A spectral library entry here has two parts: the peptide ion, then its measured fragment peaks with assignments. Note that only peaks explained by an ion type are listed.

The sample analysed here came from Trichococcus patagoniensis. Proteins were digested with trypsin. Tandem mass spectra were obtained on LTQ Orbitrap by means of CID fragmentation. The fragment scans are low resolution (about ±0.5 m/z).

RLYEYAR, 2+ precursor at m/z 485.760
796.3=100% b6,
814.2=70% y6,
725.2=68% b5,
562.2=65% b4,
409.2=50% y3,
175.1=44% y1,
701.3=29% y5,
433.0=20% b3,
815.2=17% y6 13C,
708.1=16% b5-NH3,
779.2=13% b6-NH3,
797.3=13% b6 13C,
545.3=12% b4-NH3,
228.1=11% y2-H2O,
726.3=8% b5 13C,
780.1=7% b6-NH3 13C
Conf.: almost certain

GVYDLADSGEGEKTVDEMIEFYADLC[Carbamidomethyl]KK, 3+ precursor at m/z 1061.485
1318.2=100% y23 2+ or b24 2+,
1225.3=69% y21 2+ or b22 2+,
1009.7=55% y26 3+,
1283.0=41% y22 2+,
1181.8=35% y20 2+,
1173.3=31% y9,
1088.8=15% y18 2+,
1374.7=14% y24 2+ or b25 2+,
897.1=13% y7,
548.0=13% b5 or y4,
1215.8=13% b22-H2O 2+ or y21-H2O 2+,
1044.2=13% y8,
734.0=12% b7 or y6,
1144.2=12% y19-NH3 2+ or y19-H2O 2+,
995.4=10% y16 2+,
1518.6=10% b27 2+,
1172.5=9% y20-H2O 2+,
874.7=9% b17-NH3 2+ or b17-H2O 2+,
1513.6=9% y26 2+,
1153.1=8% y19 2+,
761.1=8% b15 2+,
773.7=7% y12 2+,
1636.5=7% b16,
898.1=6% y7 13C,
1896.6=6% b18
Conf.: highly likely